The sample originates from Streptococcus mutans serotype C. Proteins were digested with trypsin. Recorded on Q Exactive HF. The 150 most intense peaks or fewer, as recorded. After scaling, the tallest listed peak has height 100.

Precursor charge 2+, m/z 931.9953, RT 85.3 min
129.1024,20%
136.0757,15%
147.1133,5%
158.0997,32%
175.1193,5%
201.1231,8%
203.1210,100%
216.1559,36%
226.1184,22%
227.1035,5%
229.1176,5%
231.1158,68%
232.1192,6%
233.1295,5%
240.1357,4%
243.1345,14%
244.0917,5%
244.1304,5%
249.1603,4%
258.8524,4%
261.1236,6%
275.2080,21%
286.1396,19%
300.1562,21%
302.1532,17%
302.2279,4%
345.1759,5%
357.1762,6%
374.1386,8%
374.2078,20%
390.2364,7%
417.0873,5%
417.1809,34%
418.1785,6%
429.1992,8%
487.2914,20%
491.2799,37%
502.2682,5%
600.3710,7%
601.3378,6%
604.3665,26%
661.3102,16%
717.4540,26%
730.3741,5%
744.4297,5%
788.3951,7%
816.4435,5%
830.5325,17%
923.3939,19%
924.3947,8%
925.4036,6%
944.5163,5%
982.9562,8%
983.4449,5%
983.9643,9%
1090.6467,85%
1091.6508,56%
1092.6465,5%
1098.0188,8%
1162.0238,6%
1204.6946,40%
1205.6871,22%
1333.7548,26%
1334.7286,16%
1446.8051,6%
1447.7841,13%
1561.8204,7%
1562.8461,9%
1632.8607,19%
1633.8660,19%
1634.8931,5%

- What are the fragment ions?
  147.1133 -> y1 +K, 275.2080 -> y2 +K, 390.2364 -> y3 +D, 491.2799 -> y4 +T, 604.3665 -> y5 +I, 717.4540 -> y6 +L, 830.5325 -> y7 +L, 1090.6467 -> y9 +PY, 1204.6946 -> y10 +N, 1333.7548 -> y11 +E, 1446.8051 -> y12 +L, 1561.8204 -> y13 +D, 1632.8607 -> y14 +A, 231.1158 -> b2 +MV, 302.1532 -> b3 +A, 417.1809 -> b4 +D, 129.1024 -> y1-H2O, 203.1210 -> a2, 201.1231 -> internal DL-CO, 229.1176 -> internal DL, 233.1295 -> internal PY-CO, 243.1345 -> internal LE, 244.0917 -> internal EN, 244.1304 -> internal DK, 261.1236 -> internal PY, 286.1396 -> internal VAD, 300.1562 -> internal ADL, 345.1759 -> internal TDK, 357.1762 -> internal LEN, 374.2078 -> internal PYL, 429.1992 -> internal ADLE, 487.2914 -> internal PYLL, 600.3710 -> internal PYLLI, 136.0757 -> imm(Y), 232.1192 -> b2 iso1, 1091.6508 -> y9 iso1, 1092.6465 -> y9 iso2, 1633.8660 -> y14 iso1

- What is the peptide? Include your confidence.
  MVADLENPYLLITDKK (probable)

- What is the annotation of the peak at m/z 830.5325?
  m/z 830.5325 = y7; the last 7 residues (LLITDKK), charge 1+.